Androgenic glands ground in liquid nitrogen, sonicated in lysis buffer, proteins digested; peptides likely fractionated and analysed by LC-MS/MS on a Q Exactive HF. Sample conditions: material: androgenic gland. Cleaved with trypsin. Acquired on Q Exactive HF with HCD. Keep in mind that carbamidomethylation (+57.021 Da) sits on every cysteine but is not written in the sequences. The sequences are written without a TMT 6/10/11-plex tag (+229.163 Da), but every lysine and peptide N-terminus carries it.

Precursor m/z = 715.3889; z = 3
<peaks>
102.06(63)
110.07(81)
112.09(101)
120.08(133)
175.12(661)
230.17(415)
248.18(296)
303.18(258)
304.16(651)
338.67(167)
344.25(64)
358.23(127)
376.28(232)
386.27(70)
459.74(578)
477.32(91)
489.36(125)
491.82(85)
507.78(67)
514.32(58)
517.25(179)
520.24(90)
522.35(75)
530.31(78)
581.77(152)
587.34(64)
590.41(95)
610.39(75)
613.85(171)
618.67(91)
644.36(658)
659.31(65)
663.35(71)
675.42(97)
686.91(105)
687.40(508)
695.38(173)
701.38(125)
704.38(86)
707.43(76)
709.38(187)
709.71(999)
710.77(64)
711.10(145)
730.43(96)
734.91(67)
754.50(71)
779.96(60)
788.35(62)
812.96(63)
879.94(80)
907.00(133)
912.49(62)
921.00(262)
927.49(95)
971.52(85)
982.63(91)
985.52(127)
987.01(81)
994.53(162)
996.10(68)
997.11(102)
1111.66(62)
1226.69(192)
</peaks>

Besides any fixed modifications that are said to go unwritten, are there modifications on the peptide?
No modifications to list.

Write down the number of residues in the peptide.
The peptide is 15 residues long.

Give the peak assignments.
102.06 [immonium E]; 112.09 [immonium R-NH3]; 175.12 [y1]; 230.17 [tag ion]; 304.16 [y2]; 338.67 [y5++]; 386.27 [b1]; 459.74 [y7++]; 491.82 [b6++]; 517.25 [y8++]; 520.24 [y4]; 581.77 [y9++]; 610.39 [b3-NH3]; 613.85 [b8++]; 659.31 [y5-NH3]; 709.38 [precursor-H2O+++]; 709.71 [precursor-NH3+++]; 734.91 [b10++]; 788.35 [y6-NH3]; 812.96 [b11++]; 879.94 [y14++]; 912.49 [b13-NH3++]; 921.00 [b13++]; 982.63 [b6]; 985.52 [b14++]; 1111.66 [b7]; 1226.69 [b8]

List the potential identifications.
RIQLLEEDLERSEER (prob. 99%)